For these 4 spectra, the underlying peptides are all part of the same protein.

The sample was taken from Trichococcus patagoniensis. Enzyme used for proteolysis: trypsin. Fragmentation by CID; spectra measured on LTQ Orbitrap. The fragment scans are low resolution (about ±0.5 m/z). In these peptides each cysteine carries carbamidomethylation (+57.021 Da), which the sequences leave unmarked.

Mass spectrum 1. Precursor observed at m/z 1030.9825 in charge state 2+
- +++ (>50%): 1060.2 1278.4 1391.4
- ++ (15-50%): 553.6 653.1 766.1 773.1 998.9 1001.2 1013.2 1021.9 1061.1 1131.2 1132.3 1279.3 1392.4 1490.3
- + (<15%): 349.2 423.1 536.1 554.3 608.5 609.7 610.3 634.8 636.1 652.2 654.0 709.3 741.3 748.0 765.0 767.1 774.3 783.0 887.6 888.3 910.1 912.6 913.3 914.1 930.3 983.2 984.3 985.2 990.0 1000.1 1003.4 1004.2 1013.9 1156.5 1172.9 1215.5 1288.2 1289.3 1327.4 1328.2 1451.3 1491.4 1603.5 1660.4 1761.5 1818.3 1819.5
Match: QNGTGLVIFAGDDYGM[Oxidation]GSSR [99%]
Marked peaks:
| m/z | ion |
|---|---|
| 349.2 | y_3+ |
| 536.1 | y_5-NH3+ |
| 610.3 | y_6+ |
| 652.2 | b_7-H2O+ |
| 653.1 | b_7-NH3+ |
| 654.0 | b_7-NH3+ M+1 |
| 766.1 | b_8-NH3+ |
| 767.1 | b_8-NH3+ M+1 |
| 773.1 | y_7+ |
| 774.3 | y_7+ M+1 |
| 783.0 | b_8+ |
| 888.3 | y_8+ |
| 912.6 | b_9-H2O+ |
| 913.3 | b_9-NH3+ |
| 930.3 | b_9+ |
| 984.3 | b_10-NH3+ |
| 1001.2 | b_10+ |
| 1003.4 | y_9+ |
| 1004.2 | y_9+ M+1 |
| 1021.9 | precursor-H2O++ |
| 1060.2 | y_10+ |
| 1061.1 | y_10+ M+1 |
| 1131.2 | y_11+ |
| 1132.3 | y_11+ M+1 |
| 1156.5 | b_12-NH3+ |
| 1278.4 | y_12+ |
| 1279.3 | y_12+ M+1 |
| 1391.4 | y_13+ |
| 1392.4 | y_13+ M+1 |
| 1451.3 | b_14+ |
| 1490.3 | y_14+ or b_15-H2O+ |
| 1603.5 | y_15+ |
| 1761.5 | y_17+ |

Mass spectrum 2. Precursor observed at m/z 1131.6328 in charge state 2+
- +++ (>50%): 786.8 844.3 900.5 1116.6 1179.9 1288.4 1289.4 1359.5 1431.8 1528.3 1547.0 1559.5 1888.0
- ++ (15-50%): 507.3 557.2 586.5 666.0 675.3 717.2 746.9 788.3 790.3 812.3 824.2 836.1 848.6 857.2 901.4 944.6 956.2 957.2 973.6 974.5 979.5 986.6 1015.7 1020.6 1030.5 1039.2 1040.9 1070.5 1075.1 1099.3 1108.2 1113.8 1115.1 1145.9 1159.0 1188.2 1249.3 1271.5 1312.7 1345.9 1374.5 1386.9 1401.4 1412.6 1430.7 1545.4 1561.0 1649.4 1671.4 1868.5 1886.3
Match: FINSLQEAATATDLALKVTQK [99%]
Marked peaks:
| m/z | ion |
|---|---|
| 557.2 | b_5-H2O+ |
| 675.3 | a_6+ |
| 844.3 | y_16++ |
| 900.5 | y_8+ |
| 901.4 | y_8+ M+1 |
| 944.6 | y_18++ |
| 1015.7 | y_9+ |
| 1116.6 | y_10+ |
| 1288.4 | y_12+ |
| 1289.4 | y_12+ M+1 |
| 1359.5 | y_13+ |
| 1412.6 | y_14-H2O+ |
| 1430.7 | y_14+ |
| 1559.5 | y_15+ |
| 1888.0 | y_18+ |

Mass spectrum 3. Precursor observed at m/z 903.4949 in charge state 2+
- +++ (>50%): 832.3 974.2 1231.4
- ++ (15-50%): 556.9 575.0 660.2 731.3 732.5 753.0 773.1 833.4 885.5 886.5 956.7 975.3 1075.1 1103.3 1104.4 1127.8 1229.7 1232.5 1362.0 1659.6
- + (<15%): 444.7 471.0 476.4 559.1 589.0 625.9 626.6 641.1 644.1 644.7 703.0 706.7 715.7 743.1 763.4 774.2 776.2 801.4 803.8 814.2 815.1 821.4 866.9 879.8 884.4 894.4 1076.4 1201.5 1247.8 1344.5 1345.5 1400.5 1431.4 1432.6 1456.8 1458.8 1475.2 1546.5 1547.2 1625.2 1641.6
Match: FINSLQEAATATDLALK [99%]
Marked peaks:
| m/z | ion |
|---|---|
| 444.7 | b_4-NH3+ |
| 556.9 | b_5-H2O+ |
| 559.1 | y_5+ |
| 575.0 | b_5+ |
| 660.2 | y_6+ |
| 703.0 | b_6+ |
| 731.3 | y_7+ |
| 773.1 | y_15++ |
| 815.1 | b_7-NH3+ |
| 832.3 | y_8+ |
| 833.4 | y_8+ M+1 |
| 894.4 | precursor-H2O++ |
| 974.2 | y_10+ or b_9+ |
| 1075.1 | b_10+ |
| 1103.3 | y_11+ |
| 1104.4 | y_11+ M+1 |
| 1231.4 | y_12+ |
| 1232.5 | y_12+ M+1 |
| 1345.5 | b_13-NH3+ |
| 1431.4 | y_14+ |
| 1432.6 | y_14+ M+1 |
| 1546.5 | b_15+ |
| 1641.6 | b_16-H2O+ or y_16-NH3+ |
| 1659.6 | b_16+ |

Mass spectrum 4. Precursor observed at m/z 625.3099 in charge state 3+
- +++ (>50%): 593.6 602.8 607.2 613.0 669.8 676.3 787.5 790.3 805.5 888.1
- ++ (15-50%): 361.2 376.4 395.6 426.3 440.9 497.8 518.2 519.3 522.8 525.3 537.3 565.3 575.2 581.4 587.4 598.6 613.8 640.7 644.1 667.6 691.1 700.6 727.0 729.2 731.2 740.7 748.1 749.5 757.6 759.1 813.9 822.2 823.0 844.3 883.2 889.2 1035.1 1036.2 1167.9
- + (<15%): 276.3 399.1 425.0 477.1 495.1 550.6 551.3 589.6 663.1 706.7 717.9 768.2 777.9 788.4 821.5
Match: FVEFFGPGLSSMTLADR [99%]
Marked peaks:
| m/z | ion |
|---|---|
| 440.9 | b_8++ or y_8++ |
| 497.8 | b_9++ |
| 522.8 | b_4+ |
| 525.3 | y_10++ |
| 575.2 | y_5+ |
| 602.8 | y_12++ |
| 669.8 | b_5+ |
| 676.3 | y_13++ |
| 700.6 | b_13++ |
| 727.0 | b_6+ |
| 748.1 | b_14-H2O++ |
| 749.5 | y_14++ |
| 757.6 | b_14++ |
| 813.9 | y_15++ |

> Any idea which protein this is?
Aconitate hydratase (C8U37_101223, A0A2T5IRD3).

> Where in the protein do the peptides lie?
FINSLQEAATATDLALK (255-271), FINSLQEAATATDLALKVTQK (255-275), FVEFFGPGLSSMTLADR (285-301), QNGTGLVIFAGDDYGMGSSR (768-787).

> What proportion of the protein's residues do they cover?
Coverage 6% (58/903 residues).